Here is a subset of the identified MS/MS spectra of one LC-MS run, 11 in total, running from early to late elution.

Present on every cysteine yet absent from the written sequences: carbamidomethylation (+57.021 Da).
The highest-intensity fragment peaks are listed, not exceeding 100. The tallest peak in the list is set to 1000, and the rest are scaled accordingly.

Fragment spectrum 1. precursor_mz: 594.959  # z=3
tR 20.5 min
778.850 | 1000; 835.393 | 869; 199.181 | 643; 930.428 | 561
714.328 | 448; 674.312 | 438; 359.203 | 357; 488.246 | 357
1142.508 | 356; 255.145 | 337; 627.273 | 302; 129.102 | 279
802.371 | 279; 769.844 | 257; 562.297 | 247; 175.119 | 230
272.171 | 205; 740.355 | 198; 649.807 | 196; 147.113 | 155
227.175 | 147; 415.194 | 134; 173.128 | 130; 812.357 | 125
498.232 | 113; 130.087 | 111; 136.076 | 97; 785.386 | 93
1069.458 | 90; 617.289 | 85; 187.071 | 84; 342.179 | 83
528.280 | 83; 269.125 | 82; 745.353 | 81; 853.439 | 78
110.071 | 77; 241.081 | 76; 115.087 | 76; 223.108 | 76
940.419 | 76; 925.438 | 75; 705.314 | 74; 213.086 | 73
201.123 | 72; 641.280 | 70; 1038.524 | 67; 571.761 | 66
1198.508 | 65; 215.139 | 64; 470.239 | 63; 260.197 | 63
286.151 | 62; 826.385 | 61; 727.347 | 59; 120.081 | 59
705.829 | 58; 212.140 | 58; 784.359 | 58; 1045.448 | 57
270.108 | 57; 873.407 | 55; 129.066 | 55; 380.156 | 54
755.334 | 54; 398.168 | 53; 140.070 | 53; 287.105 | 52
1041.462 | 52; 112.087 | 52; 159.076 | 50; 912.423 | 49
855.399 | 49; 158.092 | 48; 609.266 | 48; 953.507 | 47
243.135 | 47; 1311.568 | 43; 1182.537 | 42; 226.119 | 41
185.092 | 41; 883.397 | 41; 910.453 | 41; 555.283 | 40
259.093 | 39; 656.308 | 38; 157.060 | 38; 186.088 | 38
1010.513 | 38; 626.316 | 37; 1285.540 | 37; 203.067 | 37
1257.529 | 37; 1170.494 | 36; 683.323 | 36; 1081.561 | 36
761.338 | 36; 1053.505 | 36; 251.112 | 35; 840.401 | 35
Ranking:
  ILEERPDGAGAGEESPR [0.99]
What each peak is:
  175.119 y1
  272.171 y2
  359.203 y3
  488.246 y4
  617.289 y5
  674.312 y6
  745.353 y7
  802.371 y8
  873.407 y9
  930.428 y10
  1045.448 y11
  1142.508 y12
  571.761 y12^2+
  649.807 y13^2+
  714.328 y14^2+
  778.850 y15^2+
  835.393 y16^2+
  227.175 b2
  853.439 b7
  1038.524 b10
  555.283 b11^2+
  158.092 y1-NH3
  255.145 y2-NH3
  342.179 y3-NH3
  470.239 y4-H2O
  784.359 y8-H2O
  855.399 y9-H2O
  912.423 y10-H2O
  769.844 y15-H2O^2+
  826.385 y16-H2O^2+
  199.181 a2
  129.066 int. GA
  159.076 int. GE-CO
  185.092 int. SP
  186.088 int. GAG
  187.071 int. GE
  213.086 int. PD
  215.139 int. LE-CO
  241.081 int. EE-H2O
  243.135 int. LE
  259.093 int. EE
  270.108 int. PDG
  286.151 int. ER
  398.168 int. PDGAG
  415.194 int. EER
  498.232 int. ERPD
  528.280 int. LEER
  112.087 Imm-R-NH3

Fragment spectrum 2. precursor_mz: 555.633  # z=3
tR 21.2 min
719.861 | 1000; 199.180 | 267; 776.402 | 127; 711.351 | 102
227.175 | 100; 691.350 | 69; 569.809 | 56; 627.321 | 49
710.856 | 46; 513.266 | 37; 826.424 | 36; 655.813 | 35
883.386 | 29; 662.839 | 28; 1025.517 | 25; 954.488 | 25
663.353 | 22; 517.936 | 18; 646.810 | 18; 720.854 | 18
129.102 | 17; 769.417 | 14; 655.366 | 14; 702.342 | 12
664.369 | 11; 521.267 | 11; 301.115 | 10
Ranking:
  LLGGADLAQGNHSGARK [0.99]
What each peak is:
  655.366 y6
  826.424 y8
  954.488 y9
  1025.517 y10
  513.266 y10^2+
  569.809 y11^2+
  627.321 y12^2+
  662.839 y13^2+
  691.350 y14^2+
  719.861 y15^2+
  776.402 y16^2+
  517.936 y16^3+
  227.175 b2
  129.102 y1-H2O
  710.856 y15-H2O^2+
  711.351 y15-NH3^2+
  199.180 a2
  301.115 int. GGAD

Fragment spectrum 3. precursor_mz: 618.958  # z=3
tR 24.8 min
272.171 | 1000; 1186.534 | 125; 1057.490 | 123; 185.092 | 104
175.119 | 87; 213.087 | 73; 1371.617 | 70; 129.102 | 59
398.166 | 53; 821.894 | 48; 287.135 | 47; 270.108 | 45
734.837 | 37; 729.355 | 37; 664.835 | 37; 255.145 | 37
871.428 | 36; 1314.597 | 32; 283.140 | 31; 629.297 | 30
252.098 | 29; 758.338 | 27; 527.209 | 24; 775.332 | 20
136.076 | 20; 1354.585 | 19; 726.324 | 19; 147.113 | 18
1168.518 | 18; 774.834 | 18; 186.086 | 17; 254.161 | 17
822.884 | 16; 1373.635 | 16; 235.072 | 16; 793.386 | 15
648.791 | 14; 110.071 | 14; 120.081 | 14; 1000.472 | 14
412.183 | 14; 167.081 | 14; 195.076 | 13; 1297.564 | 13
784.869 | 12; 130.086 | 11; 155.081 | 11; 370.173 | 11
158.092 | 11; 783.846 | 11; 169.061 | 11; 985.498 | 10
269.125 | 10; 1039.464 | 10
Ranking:
  DPGQEGELERAAQSDPR [0.90]
What each peak is:
  175.119 y1
  272.171 y2
  664.835 y12^2+
  729.355 y13^2+
  793.386 y14^2+
  821.894 y15^2+
  213.087 b2
  270.108 b3
  398.166 b4
  527.209 b5
  734.837 b14^2+
  158.092 y1-NH3
  254.161 y2-H2O
  255.145 y2-NH3
  370.173 y3-NH3
  784.869 y14-NH3^2+
  195.076 b2-H2O
  252.098 b3-H2O
  726.324 b14-NH3^2+
  185.092 a2
  155.081 int. PG
  186.086 int. GQ
  269.125 int. AQS-H2O
  283.140 int. PGQ
  287.135 int. AQS
  412.183 int. PGQE

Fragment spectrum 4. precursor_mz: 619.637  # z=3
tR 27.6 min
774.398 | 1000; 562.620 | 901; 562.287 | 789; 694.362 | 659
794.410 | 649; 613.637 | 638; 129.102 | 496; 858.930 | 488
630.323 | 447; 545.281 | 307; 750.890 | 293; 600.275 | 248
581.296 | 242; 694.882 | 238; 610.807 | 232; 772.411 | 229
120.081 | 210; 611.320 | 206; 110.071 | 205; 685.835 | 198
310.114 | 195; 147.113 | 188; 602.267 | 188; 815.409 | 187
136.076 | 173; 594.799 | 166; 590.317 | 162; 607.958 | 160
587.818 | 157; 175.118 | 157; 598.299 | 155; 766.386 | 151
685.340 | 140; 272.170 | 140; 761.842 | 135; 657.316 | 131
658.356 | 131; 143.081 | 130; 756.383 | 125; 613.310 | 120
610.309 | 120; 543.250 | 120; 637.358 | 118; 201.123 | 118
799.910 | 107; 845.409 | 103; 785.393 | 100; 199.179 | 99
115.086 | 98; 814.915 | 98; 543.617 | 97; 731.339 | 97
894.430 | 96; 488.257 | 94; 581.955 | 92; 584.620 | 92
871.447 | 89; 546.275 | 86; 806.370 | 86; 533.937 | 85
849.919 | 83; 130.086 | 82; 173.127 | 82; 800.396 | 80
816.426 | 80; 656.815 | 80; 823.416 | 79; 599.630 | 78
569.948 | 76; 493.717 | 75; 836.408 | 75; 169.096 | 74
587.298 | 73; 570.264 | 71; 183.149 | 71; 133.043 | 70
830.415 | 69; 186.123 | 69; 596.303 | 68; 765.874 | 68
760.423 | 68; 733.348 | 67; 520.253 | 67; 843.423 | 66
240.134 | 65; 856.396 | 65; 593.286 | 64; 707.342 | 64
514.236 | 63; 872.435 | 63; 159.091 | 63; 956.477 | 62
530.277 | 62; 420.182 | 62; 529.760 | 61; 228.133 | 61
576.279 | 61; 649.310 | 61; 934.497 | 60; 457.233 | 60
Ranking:
  DGHCNVRFVNLGGQGAR [0.99]
What each peak is:
  175.118 y1
  488.257 y5
  545.281 y6
  658.356 y7
  772.411 y8
  587.818 y11^2+
  637.358 y12^2+
  774.398 y14^2+
  562.287 y15^3+
  871.447 y16^2+
  581.296 y16^3+
  310.114 b3
  420.182 b7^2+
  493.717 b8^2+
  543.250 b9^2+
  600.275 b10^2+
  656.815 b11^2+
  806.370 b15^2+
  765.874 y14-NH3^2+
  613.637 precursor-H2O^3+
  228.133 int. LGG
  110.071 Imm-H
  120.081 Imm-F
  133.043 Imm-C(cam)
  562.620 y15^3+ isotope

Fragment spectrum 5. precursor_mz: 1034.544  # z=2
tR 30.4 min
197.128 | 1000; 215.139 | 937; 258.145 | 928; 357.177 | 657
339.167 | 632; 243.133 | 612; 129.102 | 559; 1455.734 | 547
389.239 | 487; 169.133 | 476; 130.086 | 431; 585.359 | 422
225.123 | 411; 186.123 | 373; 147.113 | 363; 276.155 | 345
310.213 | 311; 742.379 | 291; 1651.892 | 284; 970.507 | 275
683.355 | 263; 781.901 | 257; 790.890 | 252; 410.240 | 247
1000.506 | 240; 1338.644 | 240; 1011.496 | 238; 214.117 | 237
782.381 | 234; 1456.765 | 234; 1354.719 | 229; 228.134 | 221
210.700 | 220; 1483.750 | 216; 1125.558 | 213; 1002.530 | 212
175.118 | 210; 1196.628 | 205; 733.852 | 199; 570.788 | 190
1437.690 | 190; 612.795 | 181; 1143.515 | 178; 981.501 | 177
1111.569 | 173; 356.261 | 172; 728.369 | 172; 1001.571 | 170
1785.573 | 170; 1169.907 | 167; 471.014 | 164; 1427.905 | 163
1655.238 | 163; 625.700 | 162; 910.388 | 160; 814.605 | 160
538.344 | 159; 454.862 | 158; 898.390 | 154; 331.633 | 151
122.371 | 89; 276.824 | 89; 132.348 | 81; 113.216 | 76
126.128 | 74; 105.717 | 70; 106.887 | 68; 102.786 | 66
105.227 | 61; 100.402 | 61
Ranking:
  ELNVNIYRHTNEPVIEK [0.99]
What each peak is:
  147.113 y1
  276.155 y2
  389.239 y3
  585.359 y5
  243.133 b2
  357.177 b3
  1002.530 b8
  790.890 b13^2+
  129.102 y1-H2O
  130.086 y1-NH3
  258.145 y2-H2O
  225.123 b2-H2O
  339.167 b3-H2O
  733.852 b12-NH3^2+
  782.381 b13-NH3^2+
  215.139 a2
  169.133 int. PV-CO
  186.123 int. NV-CO
  197.128 int. PV
  214.117 int. NV
  228.134 int. LN
  310.213 int. PVI

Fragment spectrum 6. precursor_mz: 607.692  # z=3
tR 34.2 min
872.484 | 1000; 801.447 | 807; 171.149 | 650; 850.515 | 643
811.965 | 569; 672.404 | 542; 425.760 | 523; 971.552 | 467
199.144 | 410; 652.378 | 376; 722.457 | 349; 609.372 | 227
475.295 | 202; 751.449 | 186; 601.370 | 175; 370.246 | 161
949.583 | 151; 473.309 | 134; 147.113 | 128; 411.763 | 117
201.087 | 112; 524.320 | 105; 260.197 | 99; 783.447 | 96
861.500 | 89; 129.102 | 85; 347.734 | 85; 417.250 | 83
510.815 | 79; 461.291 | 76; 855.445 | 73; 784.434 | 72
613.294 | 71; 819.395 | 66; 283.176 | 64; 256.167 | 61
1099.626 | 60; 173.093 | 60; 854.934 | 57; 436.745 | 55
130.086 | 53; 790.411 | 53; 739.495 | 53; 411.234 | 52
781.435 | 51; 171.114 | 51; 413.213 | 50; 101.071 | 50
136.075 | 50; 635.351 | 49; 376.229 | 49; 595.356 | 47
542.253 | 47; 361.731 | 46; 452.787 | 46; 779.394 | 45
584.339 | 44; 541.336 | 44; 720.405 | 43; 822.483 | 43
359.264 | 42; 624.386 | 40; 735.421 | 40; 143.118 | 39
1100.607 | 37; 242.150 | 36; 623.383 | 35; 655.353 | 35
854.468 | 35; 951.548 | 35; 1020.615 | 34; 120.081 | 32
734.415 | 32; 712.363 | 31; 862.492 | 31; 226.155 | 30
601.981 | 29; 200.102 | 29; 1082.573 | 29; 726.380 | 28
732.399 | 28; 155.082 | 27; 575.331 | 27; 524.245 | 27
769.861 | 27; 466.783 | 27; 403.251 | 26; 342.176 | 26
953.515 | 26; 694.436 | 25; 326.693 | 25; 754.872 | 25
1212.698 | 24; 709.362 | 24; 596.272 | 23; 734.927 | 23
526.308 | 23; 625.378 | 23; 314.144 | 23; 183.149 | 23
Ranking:
  VVGPKQIQVAEAQNVLK [0.99]
What each peak is:
  147.113 y1
  260.197 y2
  359.264 y3
  473.309 y4
  601.370 y5
  672.404 y6
  801.447 y7
  872.484 y8
  436.745 y8^2+
  971.552 y9
  1212.698 y11
  734.927 y13^2+
  783.447 y14^2+
  811.965 y15^2+
  861.500 y16^2+
  199.144 b2
  256.167 b3
  609.372 b6
  722.457 b7
  361.731 b7^2+
  850.515 b8
  425.760 b8^2+
  949.583 b9
  475.295 b9^2+
  1020.615 b10
  510.815 b10^2+
  575.331 b11^2+
  781.435 b15^2+
  129.102 y1-H2O
  130.086 y1-NH3
  584.339 y5-NH3
  854.468 y8-H2O
  417.250 b8-NH3^2+
  466.783 b9-NH3^2+
  171.149 a2
  143.118 int. VA-CO
  155.082 int. GP
  171.114 int. VA
  173.093 int. AE-CO
  200.102 int. AQ
  201.087 int. AE
  226.155 int. PK
  242.150 int. QI
  283.176 int. GPK
  314.144 int. AQN
  342.176 int. QNV
  370.246 int. KQI
  411.234 int. GPKQ
  413.213 int. AQNV
  595.356 int. PKQIQ
  101.071 Imm-Q

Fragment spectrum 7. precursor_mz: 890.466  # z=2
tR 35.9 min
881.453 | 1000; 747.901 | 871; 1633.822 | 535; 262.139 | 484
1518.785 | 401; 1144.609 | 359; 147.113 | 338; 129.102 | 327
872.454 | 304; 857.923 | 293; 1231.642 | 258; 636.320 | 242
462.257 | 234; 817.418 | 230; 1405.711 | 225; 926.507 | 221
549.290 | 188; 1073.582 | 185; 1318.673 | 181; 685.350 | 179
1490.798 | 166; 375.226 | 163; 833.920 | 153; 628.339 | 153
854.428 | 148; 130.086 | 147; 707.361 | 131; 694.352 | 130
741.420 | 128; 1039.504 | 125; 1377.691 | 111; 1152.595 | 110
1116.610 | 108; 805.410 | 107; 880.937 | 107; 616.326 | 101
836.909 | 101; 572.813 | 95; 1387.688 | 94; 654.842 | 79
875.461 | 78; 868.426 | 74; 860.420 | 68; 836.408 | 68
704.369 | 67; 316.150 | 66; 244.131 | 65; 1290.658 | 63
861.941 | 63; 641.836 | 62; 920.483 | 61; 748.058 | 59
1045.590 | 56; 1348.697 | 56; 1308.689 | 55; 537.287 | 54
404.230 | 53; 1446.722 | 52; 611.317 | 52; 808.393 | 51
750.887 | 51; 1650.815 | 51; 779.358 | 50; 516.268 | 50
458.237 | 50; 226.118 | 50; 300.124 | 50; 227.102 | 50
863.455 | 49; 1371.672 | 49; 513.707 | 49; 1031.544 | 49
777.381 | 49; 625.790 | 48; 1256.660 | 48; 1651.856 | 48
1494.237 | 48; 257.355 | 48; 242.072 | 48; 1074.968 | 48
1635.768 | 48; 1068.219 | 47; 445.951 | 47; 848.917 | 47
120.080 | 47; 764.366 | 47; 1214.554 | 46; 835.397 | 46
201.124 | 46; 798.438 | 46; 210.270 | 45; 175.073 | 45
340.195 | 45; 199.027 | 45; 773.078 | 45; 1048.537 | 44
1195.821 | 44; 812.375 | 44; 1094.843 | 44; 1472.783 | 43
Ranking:
  LGDSVRLGQFASSSLDK [0.99]
What each peak is:
  147.113 y1
  262.139 y2
  375.226 y3
  462.257 y4
  549.290 y5
  636.320 y6
  707.361 y7
  854.428 y8
  1039.504 y10
  1152.595 y11
  1308.689 y12
  654.842 y12^2+
  747.901 y14^2+
  805.410 y15^2+
  833.920 y16^2+
  628.339 b6
  741.420 b7
  798.438 b8
  926.507 b9
  1073.582 b10
  537.287 b10^2+
  1144.609 b11
  572.813 b11^2+
  1231.642 b12
  616.326 b12^2+
  1318.673 b13
  1405.711 b14
  1518.785 b15
  1633.822 b16
  817.418 b16^2+
  129.102 y1-H2O
  130.086 y1-NH3
  244.131 y2-H2O
  836.408 y8-H2O
  611.317 b6-NH3
  1387.688 b14-H2O
  694.352 b14-H2O^2+
  750.887 b15-H2O^2+
  1116.610 a11
  1490.798 a15
  881.453 precursor-H2O^2+
  175.073 int. SS
  201.124 int. SL
  316.150 int. SLD
  458.237 int. DSVR
  120.080 Imm-F

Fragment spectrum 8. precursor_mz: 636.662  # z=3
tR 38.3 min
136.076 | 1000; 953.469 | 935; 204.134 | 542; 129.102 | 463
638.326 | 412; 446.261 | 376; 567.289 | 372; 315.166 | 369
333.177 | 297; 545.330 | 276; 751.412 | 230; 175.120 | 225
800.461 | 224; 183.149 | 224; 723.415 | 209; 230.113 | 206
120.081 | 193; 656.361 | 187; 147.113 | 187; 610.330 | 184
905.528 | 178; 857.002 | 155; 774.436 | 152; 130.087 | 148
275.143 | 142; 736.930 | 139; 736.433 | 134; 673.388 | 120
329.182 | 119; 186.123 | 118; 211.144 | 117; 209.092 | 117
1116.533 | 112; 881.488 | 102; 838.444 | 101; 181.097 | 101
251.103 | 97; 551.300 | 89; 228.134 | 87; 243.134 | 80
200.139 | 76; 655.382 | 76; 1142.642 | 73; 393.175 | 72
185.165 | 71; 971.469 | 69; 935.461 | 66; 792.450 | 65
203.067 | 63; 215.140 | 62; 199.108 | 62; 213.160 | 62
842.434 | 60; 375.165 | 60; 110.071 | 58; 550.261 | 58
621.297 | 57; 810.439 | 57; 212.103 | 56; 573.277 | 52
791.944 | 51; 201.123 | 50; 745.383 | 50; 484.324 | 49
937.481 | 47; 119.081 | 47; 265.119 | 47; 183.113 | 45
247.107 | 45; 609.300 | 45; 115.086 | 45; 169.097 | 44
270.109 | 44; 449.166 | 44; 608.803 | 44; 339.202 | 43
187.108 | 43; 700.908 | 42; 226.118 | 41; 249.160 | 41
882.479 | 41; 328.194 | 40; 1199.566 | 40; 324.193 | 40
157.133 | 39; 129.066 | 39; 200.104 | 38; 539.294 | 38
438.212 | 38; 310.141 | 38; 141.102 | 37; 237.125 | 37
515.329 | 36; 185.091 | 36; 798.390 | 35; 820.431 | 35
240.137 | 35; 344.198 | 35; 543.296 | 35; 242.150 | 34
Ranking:
  EPTTRAISDYTQVLEGK [0.99]
What each peak is:
  147.113 y1
  204.134 y2
  333.177 y3
  446.261 y4
  545.330 y5
  673.388 y6
  774.436 y7
  129.102 y1-H2O
  130.087 y1-NH3
  186.123 y2-H2O
  187.108 y2-NH3
  315.166 y3-H2O
  655.382 y6-H2O
  656.361 y6-NH3
  328.194 y6-H2O^2+
  209.092 b2-H2O
  310.141 b3-H2O
  567.289 b5-H2O
  638.326 b6-H2O
  751.412 b7-H2O
  838.444 b8-H2O
  953.469 b9-H2O
  1116.533 b10-H2O
  199.108 a2
  183.113 int. IS-H2O
  185.165 int. VL-CO
  200.139 int. QV-CO
  201.123 int. IS
  203.067 int. SD
  212.103 int. TQ-H2O
  213.160 int. VL
  215.140 int. LE-CO
  228.134 int. QV
  230.113 int. TQ
  237.125 int. YT-CO
  243.134 int. LE
  247.107 int. YT-H2O
  265.119 int. YT
  329.182 int. TQV
  375.165 int. YTQ-H2O
  393.175 int. YTQ
  136.076 Imm-Y

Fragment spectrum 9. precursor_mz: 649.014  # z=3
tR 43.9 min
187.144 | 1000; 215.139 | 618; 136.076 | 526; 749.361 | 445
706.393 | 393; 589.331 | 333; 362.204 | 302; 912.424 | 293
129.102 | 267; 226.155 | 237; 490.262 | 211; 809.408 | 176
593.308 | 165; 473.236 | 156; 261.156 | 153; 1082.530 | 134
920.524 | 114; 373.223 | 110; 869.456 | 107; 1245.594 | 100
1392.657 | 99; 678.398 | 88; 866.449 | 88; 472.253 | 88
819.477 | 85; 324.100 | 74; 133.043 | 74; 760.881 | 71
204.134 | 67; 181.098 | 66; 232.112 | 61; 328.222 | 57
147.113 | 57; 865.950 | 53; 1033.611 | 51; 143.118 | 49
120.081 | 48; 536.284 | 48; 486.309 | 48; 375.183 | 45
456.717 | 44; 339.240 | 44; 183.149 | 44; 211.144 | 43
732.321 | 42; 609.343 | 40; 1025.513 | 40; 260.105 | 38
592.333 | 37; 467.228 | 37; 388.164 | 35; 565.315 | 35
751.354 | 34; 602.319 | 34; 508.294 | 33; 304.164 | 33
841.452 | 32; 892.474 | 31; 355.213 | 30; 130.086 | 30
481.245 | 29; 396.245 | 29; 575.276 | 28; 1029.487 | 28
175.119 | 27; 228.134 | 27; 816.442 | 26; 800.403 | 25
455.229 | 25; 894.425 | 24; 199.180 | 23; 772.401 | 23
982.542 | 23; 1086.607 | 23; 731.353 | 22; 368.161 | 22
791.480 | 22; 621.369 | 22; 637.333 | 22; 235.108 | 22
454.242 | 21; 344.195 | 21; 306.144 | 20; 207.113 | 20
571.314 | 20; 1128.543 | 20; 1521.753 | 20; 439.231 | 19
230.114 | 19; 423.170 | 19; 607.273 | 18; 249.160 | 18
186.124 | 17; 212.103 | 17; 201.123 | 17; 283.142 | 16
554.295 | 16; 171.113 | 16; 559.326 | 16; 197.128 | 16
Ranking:
  TLLPKFYGLYCVQTGGK [0.99]
What each peak is:
  147.113 y1
  204.134 y2
  261.156 y3
  362.204 y4
  490.262 y5
  589.331 y6
  749.361 y7
  375.183 y7^2+
  912.424 y8
  456.717 y8^2+
  1025.513 y9
  1082.530 y10
  1245.594 y11
  1392.657 y12
  760.881 y13^2+
  809.408 y14^2+
  865.950 y15^2+
  215.139 b2
  328.222 b3
  920.524 b8
  1033.611 b9
  129.102 y1-H2O
  130.086 y1-NH3
  186.124 y2-H2O
  344.195 y4-H2O
  472.253 y5-H2O
  473.236 y5-NH3
  571.314 y6-H2O
  731.353 y7-H2O
  800.403 y14-H2O^2+
  197.128 b2-H2O
  187.144 a2
  143.118 int. GL-CO
  171.113 int. GL
  183.149 int. LP-CO
  211.144 int. LP
  212.103 int. QT-H2O
  226.155 int. PK
  228.134 int. VQ
  230.114 int. QT
  232.112 int. CV-CO
  260.105 int. CV
  324.100 int. YC
  339.240 int. LPK
  368.161 int. FYG
  373.223 int. PKF
  388.164 int. CVQ
  423.170 int. YCV
  439.231 int. KFY
  481.245 int. FYGL
  486.309 int. LPKF
  536.284 int. PKFY
  593.308 int. PKFYG
  706.393 int. PKFYGL
  120.081 Imm-F
  133.043 Imm-C(cam)
  136.076 Imm-Y
  866.449 y15^2+ isotope

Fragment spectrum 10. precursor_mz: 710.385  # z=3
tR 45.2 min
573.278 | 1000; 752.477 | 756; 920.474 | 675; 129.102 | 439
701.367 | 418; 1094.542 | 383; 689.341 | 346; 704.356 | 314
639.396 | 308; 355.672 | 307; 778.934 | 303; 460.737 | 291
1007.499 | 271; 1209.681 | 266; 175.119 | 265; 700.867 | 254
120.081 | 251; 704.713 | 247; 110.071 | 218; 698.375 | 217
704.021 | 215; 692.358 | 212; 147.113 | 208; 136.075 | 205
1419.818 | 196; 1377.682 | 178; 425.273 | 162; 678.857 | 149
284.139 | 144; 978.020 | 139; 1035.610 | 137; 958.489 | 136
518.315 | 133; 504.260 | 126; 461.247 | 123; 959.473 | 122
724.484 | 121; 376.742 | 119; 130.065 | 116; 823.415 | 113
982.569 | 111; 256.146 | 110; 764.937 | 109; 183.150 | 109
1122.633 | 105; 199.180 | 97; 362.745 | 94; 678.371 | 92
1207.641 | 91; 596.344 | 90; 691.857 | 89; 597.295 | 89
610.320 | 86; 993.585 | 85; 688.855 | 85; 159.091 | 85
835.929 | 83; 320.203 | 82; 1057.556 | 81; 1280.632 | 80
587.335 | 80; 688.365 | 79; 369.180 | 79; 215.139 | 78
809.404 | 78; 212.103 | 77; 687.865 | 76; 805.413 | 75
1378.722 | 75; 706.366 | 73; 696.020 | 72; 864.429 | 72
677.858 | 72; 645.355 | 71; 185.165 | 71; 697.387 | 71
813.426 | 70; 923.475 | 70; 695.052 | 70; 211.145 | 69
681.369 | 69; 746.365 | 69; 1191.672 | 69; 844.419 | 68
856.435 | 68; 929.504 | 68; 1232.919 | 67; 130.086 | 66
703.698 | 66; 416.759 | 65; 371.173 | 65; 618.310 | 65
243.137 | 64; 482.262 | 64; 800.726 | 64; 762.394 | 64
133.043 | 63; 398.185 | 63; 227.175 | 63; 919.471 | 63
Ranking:
  LRLQQLPWSSPLHPWDR [0.99]
What each peak is:
  175.119 y1
  573.278 y4
  355.672 y5^2+
  823.415 y6
  920.474 y7
  460.737 y7^2+
  1007.499 y8
  504.260 y8^2+
  1094.542 y9
  1280.632 y10
  1377.682 y11
  689.341 y11^2+
  639.396 b5
  320.203 b5^2+
  752.477 b6
  376.742 b6^2+
  425.273 b7^2+
  1035.610 b8
  518.315 b8^2+
  1122.633 b9
  1209.681 b10
  1419.818 b12
  778.934 b13^2+
  978.020 b16^2+
  805.413 y6-H2O
  416.759 b7-NH3^2+
  1191.672 b10-H2O
  596.344 b10-H2O^2+
  645.355 b11-NH3^2+
  724.484 a6
  704.713 precursor-NH3^3+
  183.150 int. LP-CO
  211.145 int. LP
  256.146 int. PW-CO
  284.139 int. PW
  371.173 int. PWS
  746.365 int. PLHPWD
  110.071 Imm-H
  159.091 Imm-W

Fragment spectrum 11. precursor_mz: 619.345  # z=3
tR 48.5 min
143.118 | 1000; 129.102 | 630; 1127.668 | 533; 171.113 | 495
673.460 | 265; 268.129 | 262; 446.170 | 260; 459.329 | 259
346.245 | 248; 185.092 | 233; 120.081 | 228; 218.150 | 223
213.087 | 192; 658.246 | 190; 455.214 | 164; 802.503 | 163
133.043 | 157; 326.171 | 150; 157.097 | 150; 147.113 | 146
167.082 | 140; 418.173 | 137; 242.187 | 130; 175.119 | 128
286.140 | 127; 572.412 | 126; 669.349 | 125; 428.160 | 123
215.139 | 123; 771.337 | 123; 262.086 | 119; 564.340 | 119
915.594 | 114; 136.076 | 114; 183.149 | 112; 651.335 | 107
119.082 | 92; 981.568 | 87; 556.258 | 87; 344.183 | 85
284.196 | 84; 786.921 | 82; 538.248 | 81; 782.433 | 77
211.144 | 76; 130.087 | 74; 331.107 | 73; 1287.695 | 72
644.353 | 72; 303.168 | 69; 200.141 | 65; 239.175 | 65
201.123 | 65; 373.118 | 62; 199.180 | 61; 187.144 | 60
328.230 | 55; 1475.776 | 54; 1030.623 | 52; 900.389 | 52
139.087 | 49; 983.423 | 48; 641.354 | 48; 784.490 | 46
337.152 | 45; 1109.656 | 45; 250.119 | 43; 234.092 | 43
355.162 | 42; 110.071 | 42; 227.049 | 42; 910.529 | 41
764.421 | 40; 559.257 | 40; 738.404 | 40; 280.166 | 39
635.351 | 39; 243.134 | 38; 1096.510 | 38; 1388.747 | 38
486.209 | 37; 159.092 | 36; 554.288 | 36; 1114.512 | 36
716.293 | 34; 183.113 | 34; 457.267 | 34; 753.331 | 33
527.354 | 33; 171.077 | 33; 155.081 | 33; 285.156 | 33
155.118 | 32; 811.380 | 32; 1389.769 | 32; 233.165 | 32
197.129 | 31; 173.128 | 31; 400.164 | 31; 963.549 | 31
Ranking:
  GILPSTCPDLETLLKAK [0.99]
What each peak is:
  147.113 y1
  218.150 y2
  346.245 y3
  459.329 y4
  572.412 y5
  673.460 y6
  802.503 y7
  915.594 y8
  1030.623 y9
  1127.668 y10
  564.340 y10^2+
  1287.695 y11
  644.353 y11^2+
  1388.747 y12
  1475.776 y13
  786.921 y14^2+
  171.113 b2
  284.196 b3
  129.102 y1-H2O
  130.087 y1-NH3
  200.141 y2-H2O
  201.123 y2-NH3
  328.230 y6-H2O^2+
  784.490 y7-H2O
  1109.656 y10-H2O
  635.351 y11-H2O^2+
  143.118 a2
  157.097 int. PS-CO
  167.082 int. PS-H2O
  183.149 int. LP-CO
  185.092 int. PS
  187.144 int. TL-CO
  197.129 int. TL-H2O
  211.144 int. LP
  213.087 int. PD
  215.139 int. TL
  234.092 int. TC-CO
  242.187 int. LK
  243.134 int. LE
  262.086 int. TC
  268.129 int. PST-H2O
  286.140 int. PST
  326.171 int. PDL
  344.183 int. LET
  373.118 int. CPD
  446.170 int. PSTC
  455.214 int. PDLE
  457.267 int. LETL
  556.258 int. PDLET
  658.246 int. PSTCPD
  669.349 int. PDLETL
  133.043 Imm-C(cam)

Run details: Sample details: run type: standard. For these spectra the fragmentation method was HCD. The peptides are synthetic standards.